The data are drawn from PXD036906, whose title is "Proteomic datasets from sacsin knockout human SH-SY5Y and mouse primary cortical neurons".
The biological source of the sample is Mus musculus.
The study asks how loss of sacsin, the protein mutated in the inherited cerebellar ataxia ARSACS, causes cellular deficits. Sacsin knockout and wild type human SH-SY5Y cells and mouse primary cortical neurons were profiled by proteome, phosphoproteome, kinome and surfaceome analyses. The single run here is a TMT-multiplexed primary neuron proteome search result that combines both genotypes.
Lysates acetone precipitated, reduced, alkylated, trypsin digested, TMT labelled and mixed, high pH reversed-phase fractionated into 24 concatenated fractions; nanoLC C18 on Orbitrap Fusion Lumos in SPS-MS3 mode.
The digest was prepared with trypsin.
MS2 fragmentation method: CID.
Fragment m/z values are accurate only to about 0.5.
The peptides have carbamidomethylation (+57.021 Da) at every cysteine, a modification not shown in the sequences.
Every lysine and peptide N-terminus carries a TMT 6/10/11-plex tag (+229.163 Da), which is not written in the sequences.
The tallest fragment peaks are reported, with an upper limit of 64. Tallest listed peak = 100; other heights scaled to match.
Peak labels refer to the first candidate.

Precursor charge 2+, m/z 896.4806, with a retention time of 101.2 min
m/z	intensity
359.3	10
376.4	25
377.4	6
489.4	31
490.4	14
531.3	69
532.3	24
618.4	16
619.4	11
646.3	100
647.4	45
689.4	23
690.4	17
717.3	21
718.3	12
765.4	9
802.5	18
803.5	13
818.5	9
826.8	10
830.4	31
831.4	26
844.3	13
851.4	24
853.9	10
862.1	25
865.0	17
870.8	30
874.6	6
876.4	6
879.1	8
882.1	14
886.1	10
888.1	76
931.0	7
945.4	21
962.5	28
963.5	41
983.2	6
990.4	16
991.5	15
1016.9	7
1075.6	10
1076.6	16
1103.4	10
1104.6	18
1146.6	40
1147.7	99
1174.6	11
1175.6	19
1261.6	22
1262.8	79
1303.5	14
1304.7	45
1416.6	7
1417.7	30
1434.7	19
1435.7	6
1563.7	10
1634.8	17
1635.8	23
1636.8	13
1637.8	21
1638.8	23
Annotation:
| m/z | ion |
|---|---|
| 359.3 | b1 or y1-NH3 |
| 376.4 | y1 |
| 377.4 | y1 isotope |
| 489.4 | y2 |
| 490.4 | y2 isotope |
| 531.3 | b3 |
| 532.3 | b3 isotope |
| 618.4 | y3 |
| 646.3 | b4 |
| 647.4 | b4 isotope |
| 689.4 | y4 |
| 717.3 | b5 |
| 718.3 | b5 isotope |
| 802.5 | y5 |
| 830.4 | b6 |
| 962.5 | y6 |
| 990.4 | b7 |
| 1075.6 | y7 |
| 1103.4 | b8 |
| 1146.6 | y8 |
| 1174.6 | b9 |
| 1261.6 | y9 |
| 1303.5 | b10 |
Possible sequences:
1. EGDDAICLAELK (0.99)
PTMs: only the fixed ones; Molecular formula: C71[13C]8H132N16[15N]2O26S; Calculated mass: 1790.9490 Da; Explained intensity: 40%; From protein: Calcium-activated potassium channel subunit alpha-1 (Kcnma1, Q08460); Observed mass: 1790.947 Da